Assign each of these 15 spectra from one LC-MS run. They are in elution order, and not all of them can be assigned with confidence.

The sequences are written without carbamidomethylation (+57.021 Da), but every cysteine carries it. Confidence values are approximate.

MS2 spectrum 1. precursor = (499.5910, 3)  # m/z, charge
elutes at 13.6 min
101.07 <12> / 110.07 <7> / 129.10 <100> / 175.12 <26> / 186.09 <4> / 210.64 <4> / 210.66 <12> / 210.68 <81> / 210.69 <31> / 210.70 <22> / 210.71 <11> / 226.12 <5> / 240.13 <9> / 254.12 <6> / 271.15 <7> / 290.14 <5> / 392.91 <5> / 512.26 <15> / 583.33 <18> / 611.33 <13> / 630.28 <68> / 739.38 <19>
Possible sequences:
1) NRPGSVQKPNEDR (confidence 99%)
Modifications: none; Molecular formula: C60H101N23O22; Cleavages seen: 7 of 12; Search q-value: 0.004
Fragment ions: 101.07 = imm Q, 175.12 = y1, 254.12 = b2-NH3, 271.15 = b2, 290.14 = y2, 512.26 = b5, 583.33 = a6, 611.33 = b6, 630.28 = y5, 739.38 = b7

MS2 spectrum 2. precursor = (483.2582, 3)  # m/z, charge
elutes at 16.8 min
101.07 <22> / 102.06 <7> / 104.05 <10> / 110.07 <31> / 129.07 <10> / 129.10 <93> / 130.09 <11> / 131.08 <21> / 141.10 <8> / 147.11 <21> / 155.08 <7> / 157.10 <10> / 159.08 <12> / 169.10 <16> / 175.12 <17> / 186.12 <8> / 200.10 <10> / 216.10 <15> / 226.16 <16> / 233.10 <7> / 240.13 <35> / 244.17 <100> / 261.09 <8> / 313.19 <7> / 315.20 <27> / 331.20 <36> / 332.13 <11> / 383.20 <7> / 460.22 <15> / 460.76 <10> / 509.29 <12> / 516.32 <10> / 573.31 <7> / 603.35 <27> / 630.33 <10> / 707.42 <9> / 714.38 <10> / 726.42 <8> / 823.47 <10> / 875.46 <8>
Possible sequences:
1) KMEALGSQSGKPSK (confidence 99%)
Modifications: none; Molecular formula: C60H106N18O21S; Cleavages seen: 7 of 13; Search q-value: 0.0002
Fragment ions: 101.07 = imm Q, 102.06 = imm E, 104.05 = imm M, 129.10 = y1-H2O, 130.09 = y1-NH3, 147.11 = y1, 157.10 = y3-H2O++, 313.19 = y3-H2O, 331.20 = y3, 332.13 = internal MEA, 460.22 = b4, 516.32 = y5, 573.31 = b5, 603.35 = y6, 630.33 = b6, 714.38 = y7-NH3, 875.46 = y9

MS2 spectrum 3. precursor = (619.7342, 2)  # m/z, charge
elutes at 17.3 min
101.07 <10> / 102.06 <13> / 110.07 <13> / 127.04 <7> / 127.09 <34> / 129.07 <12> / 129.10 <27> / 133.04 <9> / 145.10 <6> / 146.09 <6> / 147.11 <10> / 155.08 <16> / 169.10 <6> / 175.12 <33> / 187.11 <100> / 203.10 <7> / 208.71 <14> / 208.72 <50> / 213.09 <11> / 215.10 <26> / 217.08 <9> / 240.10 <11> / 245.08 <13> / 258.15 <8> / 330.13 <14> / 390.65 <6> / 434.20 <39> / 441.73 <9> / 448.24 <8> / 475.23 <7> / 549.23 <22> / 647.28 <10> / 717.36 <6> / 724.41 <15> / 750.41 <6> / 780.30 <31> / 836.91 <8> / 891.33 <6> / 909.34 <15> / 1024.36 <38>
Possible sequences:
1) DVDECADGSDR (confidence 99%)
Modifications: only the fixed ones; Molecular formula: C45H71N15O24S; Cleavages seen: 6 of 10; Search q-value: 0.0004
Fragment ions: 102.06 = imm E, 133.04 = imm C(cam), 175.12 = y1, 187.11 = a2, 215.10 = b2, 217.08 = internal DE-CO, 245.08 = internal DE, 330.13 = b3, 390.65 = y7++, 434.20 = y4, 549.23 = y5, 780.30 = y7, 891.33 = y8-H2O, 909.34 = y8, 1024.36 = y9

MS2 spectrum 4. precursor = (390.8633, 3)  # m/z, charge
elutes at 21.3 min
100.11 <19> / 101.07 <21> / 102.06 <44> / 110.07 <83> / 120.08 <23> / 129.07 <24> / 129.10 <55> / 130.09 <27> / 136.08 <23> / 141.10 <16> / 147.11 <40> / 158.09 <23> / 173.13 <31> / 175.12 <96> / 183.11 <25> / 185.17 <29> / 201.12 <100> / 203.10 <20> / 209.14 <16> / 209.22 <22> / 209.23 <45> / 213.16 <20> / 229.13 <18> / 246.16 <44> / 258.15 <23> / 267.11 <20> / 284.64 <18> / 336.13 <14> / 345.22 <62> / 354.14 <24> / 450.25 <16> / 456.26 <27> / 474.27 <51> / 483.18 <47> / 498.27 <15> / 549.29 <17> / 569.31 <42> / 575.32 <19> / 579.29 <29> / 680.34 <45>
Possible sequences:
1) SEHEITEVAR (confidence 99%)
Modifications: none; Molecular formula: C48H79N15O19; Cleavages seen: 7 of 9; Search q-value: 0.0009
Fragment ions: 102.06 = imm E, 110.07 = imm H, 158.09 = y1-NH3, 175.12 = y1, 229.13 = y2-NH3, 246.16 = y2, 336.13 = b3-H2O, 345.22 = y3, 354.14 = b3, 456.26 = y4-H2O, 474.27 = y4, 483.18 = b4, 575.32 = y5

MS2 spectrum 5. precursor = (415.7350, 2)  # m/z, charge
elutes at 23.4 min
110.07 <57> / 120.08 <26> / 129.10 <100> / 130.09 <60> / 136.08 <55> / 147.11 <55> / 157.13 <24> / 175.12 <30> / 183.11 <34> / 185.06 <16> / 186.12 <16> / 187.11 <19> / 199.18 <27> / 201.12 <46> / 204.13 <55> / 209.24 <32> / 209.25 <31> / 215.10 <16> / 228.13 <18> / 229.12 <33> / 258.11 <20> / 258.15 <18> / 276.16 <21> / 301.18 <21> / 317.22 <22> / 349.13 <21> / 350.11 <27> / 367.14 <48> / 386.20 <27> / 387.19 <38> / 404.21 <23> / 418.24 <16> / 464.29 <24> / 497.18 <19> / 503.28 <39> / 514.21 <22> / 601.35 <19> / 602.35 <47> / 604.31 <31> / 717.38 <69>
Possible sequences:
1) LDVVQEK (confidence 99%)
Modifications: none; Molecular formula: C36H63N9O13; Cleavages seen: 6 of 6; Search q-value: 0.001
Fragment ions: 129.10 = y1-H2O, 130.09 = y1-NH3, 147.11 = y1, 201.12 = a2, 229.12 = b2, 258.15 = y2-H2O, 276.16 = y2, 386.20 = y3-H2O, 387.19 = y3-NH3, 404.21 = y3, 503.28 = y4, 602.35 = y5, 717.38 = y6
Likely also present: DNHFLGK, 2+, precursor 415.71. Ions: 204.13 = y2, 317.22 = y3, 367.14 = b3, 464.29 = y4, 514.21 = b4, 601.35 = y5

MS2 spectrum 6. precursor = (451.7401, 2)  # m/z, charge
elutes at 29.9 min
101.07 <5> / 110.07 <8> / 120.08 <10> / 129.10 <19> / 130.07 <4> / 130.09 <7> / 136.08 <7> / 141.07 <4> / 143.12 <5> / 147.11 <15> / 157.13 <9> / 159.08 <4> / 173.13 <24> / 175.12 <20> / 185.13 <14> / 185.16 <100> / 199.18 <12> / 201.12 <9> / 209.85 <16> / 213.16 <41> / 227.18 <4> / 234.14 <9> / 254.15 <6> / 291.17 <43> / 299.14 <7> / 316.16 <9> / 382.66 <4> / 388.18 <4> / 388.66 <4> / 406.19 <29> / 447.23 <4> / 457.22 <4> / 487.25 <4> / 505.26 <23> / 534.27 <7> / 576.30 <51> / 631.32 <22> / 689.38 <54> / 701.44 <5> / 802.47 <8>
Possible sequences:
1) GTLPSNWK (confidence 90%)
Modifications: none; Molecular formula: C41H63N11O12; Cleavages seen: 5 of 7; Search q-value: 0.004
Fragment ions: 129.10 = y1-H2O, 130.09 = y1-NH3, 141.07 = b2-H2O, 147.11 = y1, 159.08 = b2, 254.15 = b3-H2O, 316.16 = y5++, 447.23 = y3, 534.27 = y4, 631.32 = y5

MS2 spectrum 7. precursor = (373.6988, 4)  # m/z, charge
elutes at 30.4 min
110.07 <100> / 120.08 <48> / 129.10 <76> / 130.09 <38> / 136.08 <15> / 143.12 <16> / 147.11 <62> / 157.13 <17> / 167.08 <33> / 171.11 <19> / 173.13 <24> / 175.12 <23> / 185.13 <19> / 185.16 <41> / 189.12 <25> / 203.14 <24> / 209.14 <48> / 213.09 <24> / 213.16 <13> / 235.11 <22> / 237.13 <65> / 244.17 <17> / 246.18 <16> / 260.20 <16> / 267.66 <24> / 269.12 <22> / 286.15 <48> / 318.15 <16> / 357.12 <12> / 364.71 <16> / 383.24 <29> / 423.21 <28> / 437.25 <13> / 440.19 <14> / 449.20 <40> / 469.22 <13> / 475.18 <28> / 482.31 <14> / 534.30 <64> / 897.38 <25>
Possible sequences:
1) ERHPDFDIVHVK (confidence 99%)
Modifications: none; Molecular formula: C67H102N20O19; Cleavages seen: 8 of 11; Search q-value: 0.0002
Fragment ions: 110.07 = imm H, 120.08 = imm F, 129.10 = y1-H2O, 130.09 = y1-NH3, 147.11 = y1, 185.16 = internal IV-CO, 209.14 = internal VH-CO, 213.09 = internal PD, 213.16 = internal IV, 237.13 = internal VH, 246.18 = y2, 269.12 = b2-NH3, 286.15 = b2, 318.15 = b5++, 383.24 = y3, 423.21 = b3, 440.19 = b7-H2O++, 449.20 = b7++, 475.18 = internal PDFD, 482.31 = y4, 897.38 = b7

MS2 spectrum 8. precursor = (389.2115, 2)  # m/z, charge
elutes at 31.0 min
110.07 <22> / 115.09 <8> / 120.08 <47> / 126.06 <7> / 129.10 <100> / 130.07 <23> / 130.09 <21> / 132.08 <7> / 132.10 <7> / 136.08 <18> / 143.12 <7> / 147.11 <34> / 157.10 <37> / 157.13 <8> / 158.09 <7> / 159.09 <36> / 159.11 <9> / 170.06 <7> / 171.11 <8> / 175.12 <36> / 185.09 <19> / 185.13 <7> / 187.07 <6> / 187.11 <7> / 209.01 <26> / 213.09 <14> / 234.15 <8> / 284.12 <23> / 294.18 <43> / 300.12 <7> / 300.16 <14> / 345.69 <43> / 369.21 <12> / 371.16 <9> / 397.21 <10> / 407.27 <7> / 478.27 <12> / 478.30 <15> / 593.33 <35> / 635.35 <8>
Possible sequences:
1) SPDAIFK (confidence 99%)
Modifications: none; Molecular formula: C36H56N8O11; Cleavages seen: 6 of 6; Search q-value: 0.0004
Fragment ions: 120.08 = imm F, 129.10 = y1-H2O, 130.09 = y1-NH3, 147.11 = y1, 157.10 = a2, 157.13 = internal AI-CO, 185.09 = b2, 185.13 = internal AI, 187.07 = internal DA, 213.09 = internal PD, 284.12 = internal PDA, 294.18 = y2, 300.12 = b3, 300.16 = internal DAI, 345.69 = y6++, 371.16 = b4, 397.21 = internal PDAI, 407.27 = y3, 478.30 = y4, 593.33 = y5

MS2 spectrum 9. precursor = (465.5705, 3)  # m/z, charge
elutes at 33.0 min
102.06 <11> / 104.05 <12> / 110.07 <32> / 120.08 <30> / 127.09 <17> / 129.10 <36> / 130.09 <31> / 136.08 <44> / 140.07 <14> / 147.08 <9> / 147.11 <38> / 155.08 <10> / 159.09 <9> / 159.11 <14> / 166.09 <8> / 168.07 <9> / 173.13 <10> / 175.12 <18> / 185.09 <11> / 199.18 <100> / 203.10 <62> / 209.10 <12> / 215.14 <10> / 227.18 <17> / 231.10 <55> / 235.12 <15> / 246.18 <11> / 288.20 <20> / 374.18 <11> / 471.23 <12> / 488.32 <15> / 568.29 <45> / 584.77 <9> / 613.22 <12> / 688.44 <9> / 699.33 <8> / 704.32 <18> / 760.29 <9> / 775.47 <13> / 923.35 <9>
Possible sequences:
1) LISSDGHEFYVK (confidence 90%)
Modifications: none; Molecular formula: C64H95N15O20; Cleavages seen: 3 of 11; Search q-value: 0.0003
Fragment ions: 102.06 = imm E, 110.07 = imm H, 120.08 = imm F, 129.10 = y1-H2O, 130.09 = y1-NH3, 136.08 = imm Y, 147.11 = y1, 199.18 = a2, 227.18 = b2, 246.18 = y2, 584.77 = y10++

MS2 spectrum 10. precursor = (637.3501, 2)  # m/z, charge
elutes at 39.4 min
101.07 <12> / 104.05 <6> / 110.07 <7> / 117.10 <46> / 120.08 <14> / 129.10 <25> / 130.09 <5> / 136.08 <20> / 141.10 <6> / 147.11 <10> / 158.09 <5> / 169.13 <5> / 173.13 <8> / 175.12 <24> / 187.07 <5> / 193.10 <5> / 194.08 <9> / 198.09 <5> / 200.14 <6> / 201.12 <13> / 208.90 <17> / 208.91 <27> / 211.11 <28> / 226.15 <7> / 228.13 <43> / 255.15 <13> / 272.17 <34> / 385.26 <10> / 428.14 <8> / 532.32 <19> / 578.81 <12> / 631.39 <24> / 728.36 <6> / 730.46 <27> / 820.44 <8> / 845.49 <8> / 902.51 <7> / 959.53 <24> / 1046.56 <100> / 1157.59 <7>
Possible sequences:
1) VQSGGDVVFIPR (confidence 99%)
Modifications: none; Molecular formula: C57H92N16O17; Cleavages seen: 10 of 11; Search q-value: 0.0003
Fragment ions: 101.07 = imm Q, 120.08 = imm F, 158.09 = y1-NH3, 175.12 = y1, 200.14 = a2, 211.11 = b2-NH3, 228.13 = b2, 255.15 = y2-NH3, 272.17 = y2, 385.26 = y3, 532.32 = y4, 578.81 = y11-H2O++, 631.39 = y5, 730.46 = y6, 845.49 = y7, 902.51 = y8, 959.53 = y9, 1046.56 = y10, 1157.59 = y11-NH3

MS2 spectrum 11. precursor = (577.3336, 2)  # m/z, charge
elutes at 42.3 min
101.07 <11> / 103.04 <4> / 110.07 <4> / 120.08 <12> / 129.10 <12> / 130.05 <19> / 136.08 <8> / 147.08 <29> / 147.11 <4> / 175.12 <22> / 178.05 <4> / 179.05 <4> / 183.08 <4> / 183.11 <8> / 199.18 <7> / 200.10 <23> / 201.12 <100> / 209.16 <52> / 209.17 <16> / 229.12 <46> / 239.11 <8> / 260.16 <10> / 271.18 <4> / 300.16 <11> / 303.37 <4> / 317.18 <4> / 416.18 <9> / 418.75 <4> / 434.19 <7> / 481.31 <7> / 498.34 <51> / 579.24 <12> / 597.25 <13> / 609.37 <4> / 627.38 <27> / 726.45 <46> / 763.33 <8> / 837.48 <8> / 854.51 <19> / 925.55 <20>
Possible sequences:
1) DIAQVEPLIR (confidence 99%)
Modifications: none; Molecular formula: C51H88N14O16; Cleavages seen: 6 of 9; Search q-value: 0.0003
Fragment ions: 101.07 = imm Q, 175.12 = y1, 200.10 = internal AQ, 201.12 = a2, 229.12 = b2, 271.18 = y2-NH3, 300.16 = b3, 418.75 = y7-H2O++, 481.31 = y4-NH3, 498.34 = y4, 609.37 = y5-H2O, 627.38 = y5, 726.45 = y6, 837.48 = y7-NH3, 854.51 = y7, 925.55 = y8

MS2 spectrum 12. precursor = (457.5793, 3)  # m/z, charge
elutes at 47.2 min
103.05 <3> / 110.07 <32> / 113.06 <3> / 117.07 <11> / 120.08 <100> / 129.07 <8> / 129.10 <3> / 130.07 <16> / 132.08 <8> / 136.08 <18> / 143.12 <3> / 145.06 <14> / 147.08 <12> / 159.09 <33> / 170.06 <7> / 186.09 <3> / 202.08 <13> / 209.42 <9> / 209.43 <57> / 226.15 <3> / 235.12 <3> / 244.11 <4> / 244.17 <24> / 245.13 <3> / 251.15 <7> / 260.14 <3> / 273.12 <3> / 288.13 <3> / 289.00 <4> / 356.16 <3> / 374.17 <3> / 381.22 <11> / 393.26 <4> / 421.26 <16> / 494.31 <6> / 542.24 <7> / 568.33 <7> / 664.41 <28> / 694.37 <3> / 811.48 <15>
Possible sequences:
1) SGGATWFGLIHPK (confidence 99%)
Modifications: none; Molecular formula: C65H95N17O16; Cleavages seen: 9 of 12; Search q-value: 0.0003
Fragment ions: 110.07 = imm H, 117.07 = a2, 120.08 = imm F, 129.07 = internal GA, 129.10 = y1-H2O, 145.06 = b2, 159.09 = imm W, 186.09 = internal GGA, 202.08 = b3, 226.15 = y2-H2O, 235.12 = internal HP, 244.17 = y2, 245.13 = a4, 251.15 = internal IH, 260.14 = internal TW-CO, 273.12 = b4, 288.13 = internal TW, 356.16 = b5-H2O, 374.17 = b5, 381.22 = y3, 421.26 = internal GLIH, 494.31 = y4, 542.24 = b6-H2O, 664.41 = y6, 811.48 = y7

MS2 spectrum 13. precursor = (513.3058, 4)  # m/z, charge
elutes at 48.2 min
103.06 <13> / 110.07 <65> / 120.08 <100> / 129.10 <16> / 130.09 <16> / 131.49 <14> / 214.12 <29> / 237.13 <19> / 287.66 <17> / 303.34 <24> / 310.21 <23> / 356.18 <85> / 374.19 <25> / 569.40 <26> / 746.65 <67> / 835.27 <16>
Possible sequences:
1) HVHISFGGVLPSIHPVLLK (confidence 60%)
Fragment ions: 110.07 = imm H, 120.08 = imm F, 129.10 = y1-H2O, 130.09 = y1-NH3, 214.12 = internal GGV, 237.13 = b2, 287.66 = b5++, 310.21 = internal VLP, 356.18 = b3-H2O, 374.19 = b3, 569.40 = y5

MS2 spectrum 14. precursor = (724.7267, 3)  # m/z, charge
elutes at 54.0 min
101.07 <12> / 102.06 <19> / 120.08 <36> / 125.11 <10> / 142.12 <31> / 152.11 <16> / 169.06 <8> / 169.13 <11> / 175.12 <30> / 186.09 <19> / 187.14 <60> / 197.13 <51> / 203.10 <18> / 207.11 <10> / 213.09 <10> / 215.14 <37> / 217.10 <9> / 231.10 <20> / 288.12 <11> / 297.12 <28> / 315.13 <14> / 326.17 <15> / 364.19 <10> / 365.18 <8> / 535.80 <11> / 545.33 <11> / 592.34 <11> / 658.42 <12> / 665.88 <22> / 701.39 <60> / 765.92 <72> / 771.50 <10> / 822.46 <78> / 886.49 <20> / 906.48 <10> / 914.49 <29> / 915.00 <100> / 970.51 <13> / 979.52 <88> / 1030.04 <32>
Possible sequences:
1) LTEGQLEAFLRPCIVNGVR (confidence 99%)
Modifications: only the fixed ones; Molecular formula: C95H158N28O28S; Cleavages seen: 12 of 18; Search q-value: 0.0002
Fragment ions: 101.07 = imm Q, 102.06 = imm E, 120.08 = imm F, 175.12 = y1, 186.09 = internal GQ, 187.14 = a2, 197.13 = b2-H2O, 203.10 = internal TE-CO, 213.09 = internal TE-H2O, 215.14 = b2, 231.10 = internal TE, 288.12 = internal TEG, 297.12 = internal EGQ-H2O, 315.13 = internal EGQ, 326.17 = b3-H2O, 535.80 = y9++, 592.34 = y10++, 665.88 = y11++, 701.39 = y12++, 765.92 = y13++, 822.46 = y14++, 886.49 = y15++, 906.48 = y16-NH3++, 914.49 = y8, 915.00 = y16++, 970.51 = y17-H2O++, 979.52 = y17++, 1030.04 = y18++

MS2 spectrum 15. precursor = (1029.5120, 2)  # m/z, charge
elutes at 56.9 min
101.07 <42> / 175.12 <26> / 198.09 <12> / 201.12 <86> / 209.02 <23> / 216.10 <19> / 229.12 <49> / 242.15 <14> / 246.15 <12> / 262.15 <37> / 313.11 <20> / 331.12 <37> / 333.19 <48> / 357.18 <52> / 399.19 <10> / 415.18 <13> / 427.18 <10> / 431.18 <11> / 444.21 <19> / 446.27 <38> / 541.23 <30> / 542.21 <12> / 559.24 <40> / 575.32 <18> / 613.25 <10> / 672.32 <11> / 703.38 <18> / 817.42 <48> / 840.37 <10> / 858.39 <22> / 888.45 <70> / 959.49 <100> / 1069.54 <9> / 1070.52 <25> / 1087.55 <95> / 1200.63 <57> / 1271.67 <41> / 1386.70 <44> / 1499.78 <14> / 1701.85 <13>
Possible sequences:
1) DIQSDLDALQAANQELASR (confidence 99%)
Modifications: none; Molecular formula: C84H140N26O34; Cleavages seen: 17 of 18; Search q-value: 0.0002
Fragment ions: 101.07 = imm Q, 175.12 = y1, 198.09 = internal QS-H2O, 201.12 = a2, 216.10 = internal QS, 229.12 = b2, 242.15 = internal IQ, 262.15 = y2, 313.11 = internal QSD-H2O, 331.12 = internal QSD, 333.19 = y3, 357.18 = b3, 415.18 = internal DLDA, 427.18 = b4-NH3, 431.18 = internal SDLD, 444.21 = b4, 446.27 = y4, 541.23 = b5-H2O, 542.21 = b5-NH3, 559.24 = b5, 575.32 = y5, 672.32 = b6, 703.38 = y6, 817.42 = y7, 840.37 = b8-H2O, 858.39 = b8, 888.45 = y8, 959.49 = y9, 1069.54 = y10-H2O, 1070.52 = y10-NH3, 1087.55 = y10, 1200.63 = y11, 1271.67 = y12, 1386.70 = y13, 1499.78 = y14, 1701.85 = y16

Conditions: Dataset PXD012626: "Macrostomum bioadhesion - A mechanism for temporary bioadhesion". Source organism: Macrostomum lignano. Recorded for this sample: strain: DV1; material: tail tissue; extract: deglycosylated. The sample was digested using trypsin. Instrument: Q Exactive, HCD.